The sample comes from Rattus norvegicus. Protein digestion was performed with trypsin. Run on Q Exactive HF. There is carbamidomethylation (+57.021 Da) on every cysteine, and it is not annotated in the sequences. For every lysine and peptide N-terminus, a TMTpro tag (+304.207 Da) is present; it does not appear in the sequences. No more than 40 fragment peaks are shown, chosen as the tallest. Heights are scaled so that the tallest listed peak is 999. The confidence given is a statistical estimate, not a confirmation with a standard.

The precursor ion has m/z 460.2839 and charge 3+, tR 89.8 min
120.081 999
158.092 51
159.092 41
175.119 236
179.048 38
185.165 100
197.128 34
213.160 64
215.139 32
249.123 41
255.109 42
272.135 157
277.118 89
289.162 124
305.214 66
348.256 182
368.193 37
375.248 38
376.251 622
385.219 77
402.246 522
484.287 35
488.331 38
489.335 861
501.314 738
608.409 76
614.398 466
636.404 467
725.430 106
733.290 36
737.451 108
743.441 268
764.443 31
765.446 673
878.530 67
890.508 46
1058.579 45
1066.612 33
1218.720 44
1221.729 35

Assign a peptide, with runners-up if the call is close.
AIFEIVLNR
Reliability: 99%

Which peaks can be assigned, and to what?
175.119,y1
289.162,y2
402.246,y3
501.314,y4
614.398,y5
743.441,y6
890.508,y7
376.251,b1
489.335,b2
636.404,b3
765.446,b4
878.530,b5
158.092,y1-NH3
272.135,y2-NH3
385.219,y3-NH3
484.287,y4-NH3
725.430,y6-H2O
348.256,a1
608.409,a3
737.451,a4
185.165,internal IV-CO
213.160,internal IV
249.123,internal FE-CO
277.118,internal FE
120.081,immonium F
305.214,intact tag